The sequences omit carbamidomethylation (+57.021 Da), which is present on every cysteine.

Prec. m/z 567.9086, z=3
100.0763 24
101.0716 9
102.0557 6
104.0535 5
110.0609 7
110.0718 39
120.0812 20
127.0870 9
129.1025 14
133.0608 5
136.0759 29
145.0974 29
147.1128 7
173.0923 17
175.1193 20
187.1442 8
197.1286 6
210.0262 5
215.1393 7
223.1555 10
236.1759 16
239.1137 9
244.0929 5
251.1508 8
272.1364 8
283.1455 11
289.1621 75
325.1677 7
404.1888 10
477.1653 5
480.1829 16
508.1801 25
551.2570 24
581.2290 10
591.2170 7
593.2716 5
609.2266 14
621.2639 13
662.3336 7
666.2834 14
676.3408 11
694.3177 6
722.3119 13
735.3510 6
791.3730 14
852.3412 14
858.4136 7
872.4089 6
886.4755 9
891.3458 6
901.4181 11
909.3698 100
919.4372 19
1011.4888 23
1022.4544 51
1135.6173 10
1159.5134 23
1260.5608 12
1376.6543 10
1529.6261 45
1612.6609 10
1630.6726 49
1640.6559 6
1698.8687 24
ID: ATN[Ammonia-loss]GDTHLGGEDFDNR (fair, 70%) or another sequence or form (speculative, 30%)
Observed mass: 1700.704 Da
Peak annotations: 175.12 is y1; 289.16 is y2; 404.19 is y3; 551.26 is y4; 666.28 is y5; 852.34 is y7; 909.37 is y8; 1022.45 is y9; 1159.51 is y10; 1260.56 is y11; 1529.63 is y14; 1630.67 is y15; 173.09 is b2; 272.14 is y2-NH3; 1612.66 is y15-H2O; 145.10 is a2; 223.16 is int. HL-CO; 239.11 is int. TH; 244.09 is int. GGE; 251.15 is int. HL; 102.06 is immonium E; 110.07 is immonium H; 120.08 is immonium F

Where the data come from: The biological source of the sample is Trypanosoma brucei. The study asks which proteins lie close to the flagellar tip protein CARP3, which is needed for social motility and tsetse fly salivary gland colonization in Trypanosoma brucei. Sample details: material: cells; time: bloodstream form. The protease used was trypsin. The mass spectrometer used for acquisition was Q Exactive. Multiply charged fragments may be listed at their singly charged m/z, since the data were charge-deconvoluted.